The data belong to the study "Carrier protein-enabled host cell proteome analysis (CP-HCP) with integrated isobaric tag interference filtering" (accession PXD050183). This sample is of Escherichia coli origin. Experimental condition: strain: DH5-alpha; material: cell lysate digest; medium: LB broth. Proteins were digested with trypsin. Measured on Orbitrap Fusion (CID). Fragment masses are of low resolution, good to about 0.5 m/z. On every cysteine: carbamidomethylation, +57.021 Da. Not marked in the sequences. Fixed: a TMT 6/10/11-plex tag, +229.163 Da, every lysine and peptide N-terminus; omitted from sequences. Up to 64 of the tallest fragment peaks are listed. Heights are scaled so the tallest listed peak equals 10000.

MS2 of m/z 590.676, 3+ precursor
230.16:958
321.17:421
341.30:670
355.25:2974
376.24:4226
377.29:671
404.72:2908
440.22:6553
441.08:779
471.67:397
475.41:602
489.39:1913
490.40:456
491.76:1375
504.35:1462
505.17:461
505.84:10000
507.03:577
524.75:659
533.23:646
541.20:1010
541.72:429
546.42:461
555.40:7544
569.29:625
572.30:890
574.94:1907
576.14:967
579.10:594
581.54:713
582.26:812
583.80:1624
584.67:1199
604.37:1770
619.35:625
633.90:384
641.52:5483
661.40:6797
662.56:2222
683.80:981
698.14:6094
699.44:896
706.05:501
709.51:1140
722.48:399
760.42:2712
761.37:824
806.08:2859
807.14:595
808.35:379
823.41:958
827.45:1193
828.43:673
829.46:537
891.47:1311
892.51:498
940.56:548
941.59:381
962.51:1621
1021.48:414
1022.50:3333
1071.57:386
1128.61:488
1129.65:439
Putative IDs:
* DNLHVAMVGDLK [near certain]
Modified residues: only the fixed ones
Chemical formula: C72[13C]8H134N18[15N]2O22S
Share of listed intensity explained: 69%
Bonds covered: 10 of 11
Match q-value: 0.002
Source protein: Aspartate carbamoyltransferase catalytic subunit (pyrB, P0A788)
Protein positions: 154-165
Species: Escherichia coli
Measured neutral mass: 1769.006 Da
Assignments:
230.16:958 b2^2+
321.17:421 ?
341.30:670 ?
355.25:2974 b4^2+
376.24:4226 y1
377.29:671 y1 isotope
404.72:2908 b5^2+
440.22:6553 b6^2+
441.08:779 ?
471.67:397 ?
475.41:602 ?
489.39:1913 y2
490.40:456 y2 isotope
491.76:1375 ?
504.35:1462 ?
505.17:461 ?
505.84:10000 b7^2+
507.03:577 ?
524.75:659 ?
533.23:646 ?
541.20:1010 ?
541.72:429 ?
546.42:461 b8-18^2+
555.40:7544 b8^2+
569.29:625 ?
572.30:890 b3
574.94:1907 b9-18^2+
576.14:967 ?
579.10:594 ?
581.54:713 ?
582.26:812 ?
583.80:1624 b9^2+
584.67:1199 ?
604.37:1770 y3
619.35:625 ?
633.90:384 ?
641.52:5483 b10^2+
661.40:6797 y4
662.56:2222 y4 isotope
683.80:981 ?
698.14:6094 b11^2+
699.44:896 ?
706.05:501 ?
709.51:1140 ?
722.48:399 ?
760.42:2712 y5
761.37:824 y5 isotope
806.08:2859 ?
807.14:595 ?
808.35:379 ?
823.41:958 ?
827.45:1193 ?
828.43:673 ?
829.46:537 ?
891.47:1311 y6
892.51:498 y6 isotope
940.56:548 ?
941.59:381 ?
962.51:1621 y7
1021.48:414 ?
1022.50:3333 ?
1071.57:386 ?
1128.61:488 ?
1129.65:439 ?